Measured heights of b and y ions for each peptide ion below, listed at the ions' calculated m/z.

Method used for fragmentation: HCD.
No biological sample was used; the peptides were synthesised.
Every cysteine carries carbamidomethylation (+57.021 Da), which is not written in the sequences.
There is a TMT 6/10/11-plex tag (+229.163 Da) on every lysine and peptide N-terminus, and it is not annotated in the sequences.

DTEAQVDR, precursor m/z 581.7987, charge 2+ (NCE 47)
175.1190		1.00 [y1]
290.1459		0.05 [y2]
345.1971		0.23 [b1]
389.2143		0.04 [y3]
446.2448		0.13 [b2]
517.2729		0.03 [y4]
575.2874		0.60 [b3]
588.3100		0.20 [y5]
646.3245		0.34 [b4]
717.3526		0.03 [y6]
774.3831		0.20 [b5]
818.4003		0.22 [y7]
988.4785		0.05 [b7]

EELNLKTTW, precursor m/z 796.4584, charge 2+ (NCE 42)
205.0972		0.03 [y1]
359.2128		0.43 [b1]
488.2554		0.75 [b2]
593.3658		0.16 [b6²⁺]
601.3395		0.42 [b3]
643.8896		0.06 [b7²⁺]
694.4135		0.05 [b8²⁺]
715.3824		1.00 [b4]
764.4504		0.19 [y4]
828.4664		0.38 [b5]
877.5345		0.10 [y5]
991.5774		0.08 [y6]
1233.7041		0.06 [y8]

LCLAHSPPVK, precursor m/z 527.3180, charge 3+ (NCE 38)
286.7021		0.44 [y3²⁺]
335.2285		0.77 [y4²⁺]
343.2543		0.07 [b1]
376.2757		0.44 [y1]
412.7361		0.24 [b5²⁺]
456.2522		0.21 [b6²⁺]
475.3441		0.21 [y2]
503.2849		0.28 [b2]
504.7785		0.07 [b7²⁺]
572.3969		0.95 [y3]
616.3690		0.40 [b3]
669.4497		0.66 [y4]
687.4061		1.00 [b4]
756.4817		0.12 [y5]
824.4650		0.14 [b5]
911.4970		0.09 [b6]

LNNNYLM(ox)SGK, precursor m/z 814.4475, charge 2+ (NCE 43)
343.2543		0.86 [b1]
376.2757		0.54 [y1]
433.2972		0.91 [y2]
457.2972		0.56 [b2]
520.3292		0.77 [y3]
571.3401		0.48 [b3]
685.3831		1.00 [b4]
848.4464		0.67 [b5]
961.5305		0.24 [b6]

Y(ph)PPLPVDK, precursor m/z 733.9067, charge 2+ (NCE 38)
344.2156		0.10 [y4²⁺]
376.2757		0.59 [y1]
400.7576		0.01 [y5²⁺]
449.2840		0.01 [y6²⁺]
473.1999		1.00 [b1]
491.3027		0.15 [y2]
497.8104		0.45 [y7²⁺]
570.2526		0.10 [b2]
590.3711		0.03 [y3]
687.4238		0.67 [y4]
780.3895		0.20 [b4]
800.5079		0.05 [y5]
897.5607		0.11 [y6]
994.6135		0.36 [y7]
1091.5376		0.05 [b7]

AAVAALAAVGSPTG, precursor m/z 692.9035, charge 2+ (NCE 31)
177.0870		0.07 [y2]
274.1397		1.00 [y3]
301.2073		0.02 [b1]
361.1718		0.10 [y4]
372.2444		0.03 [b2]
418.1932		0.03 [y5]
471.3128		0.09 [b3]
517.2617		0.04 [y6]
542.3500		0.10 [b4]
588.2988		0.01 [y7]
613.3871		0.28 [b5]
726.4711		0.28 [b6]
797.5082		0.37 [b7]
868.5453		0.45 [b8]
967.6138		0.23 [b9]
1024.6353		0.13 [b10]
1111.6672		0.14 [b11]

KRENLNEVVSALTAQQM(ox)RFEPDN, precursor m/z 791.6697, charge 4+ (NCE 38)
133.0608		0.16 [y1]
248.0877		0.16 [y2]
345.1405		0.96 [y3]
372.2682		0.03 [b2²⁺]
436.7896		0.04 [b3²⁺]
448.2663		0.33 [b7³⁺]
481.2891		0.34 [b8³⁺]
493.8110		0.05 [b4²⁺]
514.3119		0.19 [b9³⁺]
543.3226		0.11 [b10³⁺]
550.3530		0.03 [b5²⁺]
567.0016		0.04 [b11³⁺]
587.4281		0.04 [b1]
607.3745		0.10 [b6²⁺]
638.3788		0.03 [b13³⁺]
671.8958		1.00 [b7²⁺]
721.4300		0.83 [b8²⁺]
770.9642		0.59 [b9²⁺]
777.3526		0.06 [y6]
814.4802		0.75 [b10²⁺]
848.4758		0.04 [b18³⁺]
849.9988		0.70 [b11²⁺]
906.5408		0.27 [b12²⁺]
940.5128		0.16 [b20³⁺]
957.0646		0.10 [b13²⁺]
992.5832		0.07 [b14²⁺]
1056.6125		0.05 [b15²⁺]

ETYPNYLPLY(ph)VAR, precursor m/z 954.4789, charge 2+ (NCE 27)
175.1190		0.35 [y1]
246.1561		0.08 [y2]
359.2128		0.40 [b1]
460.2605		0.41 [b2]
623.3238		1.00 [b3]
720.3766		0.05 [b4]
798.3910		0.73 [y6]
834.4195		0.13 [b5]
911.4750		0.29 [y7]
997.4828		0.29 [b6]
1074.5383		0.09 [y8]
1110.5669		0.57 [b7]
1285.6340		0.81 [y10]
1448.6974		0.15 [y11]
1549.7451		0.16 [y12]

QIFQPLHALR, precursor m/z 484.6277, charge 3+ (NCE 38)
120.0811		0.83 [imm. F]
175.1190		0.24 [y1]
248.6532		0.35 [y4²⁺]
288.2030		0.07 [y2]
305.1952		0.04 [y5²⁺]
353.7216		0.08 [y6²⁺]
358.2288		0.73 [b1]
359.2401		0.38 [y3]
471.3128		1.00 [b2]
496.2990		0.52 [y4]
609.3831		0.12 [y5]
618.3813		0.35 [b3]
706.4359		0.37 [y6]
746.4398		0.18 [b4]
834.4944		0.02 [y7]
956.5767		0.01 [b6]

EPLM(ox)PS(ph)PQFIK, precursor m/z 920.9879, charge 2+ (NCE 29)
359.2128		0.94 [b1]
376.2757		0.55 [y1]
456.2656		0.06 [b2]
489.3598		0.20 [y2]
563.2990		0.05 [y7²⁺]
569.3496		0.26 [b3]
636.4282		0.12 [y3]
716.3850		0.61 [b4]
741.8851		0.20 [y10²⁺]
861.5396		1.00 [y5]
1125.5907		0.29 [y7]
1482.7629		0.08 [y10]

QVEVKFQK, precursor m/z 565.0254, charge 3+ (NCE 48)
120.0811		0.06 [imm. F]
358.2288		1.00 [b1]
376.2757		0.42 [y1]
457.2972		0.28 [b2]
504.3343		0.23 [y2]
504.8340		0.03 [y4²⁺]
521.8367		0.05 [b5²⁺]
554.3682		0.04 [y5²⁺]
586.3398		0.62 [b3]
595.3709		0.01 [b6²⁺]
618.8895		0.02 [y6²⁺]
651.4027		0.24 [y3]
668.4236		0.06 [y7²⁺]
685.4082		0.18 [b4]
1008.6606		0.02 [y4]

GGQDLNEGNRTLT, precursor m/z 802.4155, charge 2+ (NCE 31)
233.1496		0.04 [y2]
287.1917		0.18 [b1]
344.2131		0.05 [b2]
472.2717		0.12 [b3]
490.2984		0.03 [y4]
587.2986		1.00 [b4]
635.8205		0.28 [b10²⁺]
661.3628		0.33 [y6]
686.3444		0.16 [b11²⁺]
700.3827		0.16 [b5]
742.8864		0.42 [b12²⁺]
790.4053		0.03 [y7]
814.4257		0.19 [b6]
904.4483		0.08 [y8]
943.4683		0.23 [b7]
1000.4897		0.07 [b8]
1017.5323		0.53 [y9]
1114.5326		0.08 [b9]
1132.5593		0.04 [y10]
1317.6393		0.04 [y12]

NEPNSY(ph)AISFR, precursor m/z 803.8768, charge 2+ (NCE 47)
175.1190		1.00 [y1]
322.1874		0.24 [y2]
344.2131		1.00 [b1]
409.2194		0.35 [y3]
462.2048		0.04 [y7²⁺]
473.2557		0.83 [b2]
522.3035		0.08 [y4]
570.3085		0.08 [b3]
593.3406		0.11 [y5]
684.3514		0.24 [b4]
771.3834		0.24 [b5]
836.3702		0.02 [y6]
923.4023		0.03 [y7]
1014.4131		0.03 [b6]
1085.4502		0.02 [b7]
1134.4979		0.06 [y9]